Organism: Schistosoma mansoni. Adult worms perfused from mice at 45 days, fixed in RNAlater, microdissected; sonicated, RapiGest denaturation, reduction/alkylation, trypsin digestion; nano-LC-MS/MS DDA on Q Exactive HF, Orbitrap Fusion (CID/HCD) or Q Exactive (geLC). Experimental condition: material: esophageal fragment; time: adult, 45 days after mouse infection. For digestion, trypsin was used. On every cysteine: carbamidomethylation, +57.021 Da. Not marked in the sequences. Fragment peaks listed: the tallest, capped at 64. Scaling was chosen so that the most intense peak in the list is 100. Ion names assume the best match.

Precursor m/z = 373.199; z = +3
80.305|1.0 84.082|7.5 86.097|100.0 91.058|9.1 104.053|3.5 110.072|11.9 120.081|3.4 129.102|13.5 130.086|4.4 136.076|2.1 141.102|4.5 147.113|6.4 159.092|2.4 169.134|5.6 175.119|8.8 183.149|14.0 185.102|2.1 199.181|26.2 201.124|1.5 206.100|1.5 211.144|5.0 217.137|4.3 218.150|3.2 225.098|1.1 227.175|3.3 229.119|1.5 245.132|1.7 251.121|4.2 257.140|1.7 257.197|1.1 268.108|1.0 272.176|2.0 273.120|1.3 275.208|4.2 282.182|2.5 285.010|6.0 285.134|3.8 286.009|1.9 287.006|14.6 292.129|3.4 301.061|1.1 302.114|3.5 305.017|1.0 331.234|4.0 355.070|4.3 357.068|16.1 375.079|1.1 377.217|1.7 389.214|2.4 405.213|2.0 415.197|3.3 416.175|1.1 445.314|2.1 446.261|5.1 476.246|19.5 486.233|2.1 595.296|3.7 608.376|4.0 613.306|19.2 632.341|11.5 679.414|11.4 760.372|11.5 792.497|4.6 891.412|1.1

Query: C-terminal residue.
R (arginine).

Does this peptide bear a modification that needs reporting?
None to report.

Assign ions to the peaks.
86.097  imm(L/I)
104.053  imm(M)
110.072  imm(H)
120.081  imm(F)
175.119  y1+
199.181  a2+
217.137  internal LM-CO
225.098  internal HS
227.175  b2+
245.132  internal LM
257.140  internal FH-CO
273.120  y2-NH3+
285.134  internal FH
389.214  y3+
416.175  internal MFH
476.246  y4+
595.296  y5-H2O+
613.306  y5+
760.372  y6+
891.412  y7+

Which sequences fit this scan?
LLMFHSVDR (confidence 0.99)